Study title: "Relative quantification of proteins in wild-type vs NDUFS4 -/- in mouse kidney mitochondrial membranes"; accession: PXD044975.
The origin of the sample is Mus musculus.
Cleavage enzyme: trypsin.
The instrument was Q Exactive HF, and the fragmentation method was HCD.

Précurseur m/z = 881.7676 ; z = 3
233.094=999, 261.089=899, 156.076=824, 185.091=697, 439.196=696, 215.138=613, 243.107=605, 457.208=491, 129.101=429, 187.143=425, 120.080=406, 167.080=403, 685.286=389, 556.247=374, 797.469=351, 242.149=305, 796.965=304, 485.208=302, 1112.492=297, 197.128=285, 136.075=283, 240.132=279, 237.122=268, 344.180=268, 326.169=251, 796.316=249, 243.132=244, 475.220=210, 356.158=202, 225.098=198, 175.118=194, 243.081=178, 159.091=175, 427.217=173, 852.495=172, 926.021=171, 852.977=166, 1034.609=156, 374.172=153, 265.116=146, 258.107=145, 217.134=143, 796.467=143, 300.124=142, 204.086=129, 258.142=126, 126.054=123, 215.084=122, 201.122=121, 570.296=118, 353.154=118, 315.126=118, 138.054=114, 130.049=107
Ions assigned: 156.076 (y1), 243.107 (y2), 485.208 (y4), 556.247 (y5), 685.286 (y6), 1112.492 (y10), 261.089 (b2), 374.172 (b3), 475.220 (b4), 225.098 (y2-H2O), 353.154 (y3-H2O), 796.316 (y7-NH3), 243.081 (b2-H2O), 356.158 (b3-H2O), 457.208 (b4-H2O), 570.296 (b5-H2O), 233.094 (a2), 187.143 (internal IT-CO), 197.128 (internal IT-H2O), 215.138 (internal IT), 240.132 (internal EK-H2O), 242.149 (internal LQ), 243.132 (internal LE), 258.107 (internal QE), 258.142 (internal EK), 315.126 (internal EAN), 326.169 (internal TLE-H2O), 344.180 (internal TLE)
Peptide call: EMITLETTLEKLEGELQEANQSH
How sure: strong
PTMs: none; Formula: C111H183N29O43S; Calculated mass: 2642.2745 Da; Share of listed intensity explained: 60%; Bond coverage: 9 of 22; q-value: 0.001; Protein match: V-type proton ATPase 116 kDa subunit a 4 (Atp6v0a4, Q920R6); Position in protein: 92-114; Precursor neutral mass: 2642.281 Da; Peptide ends: one end was not made by the enzyme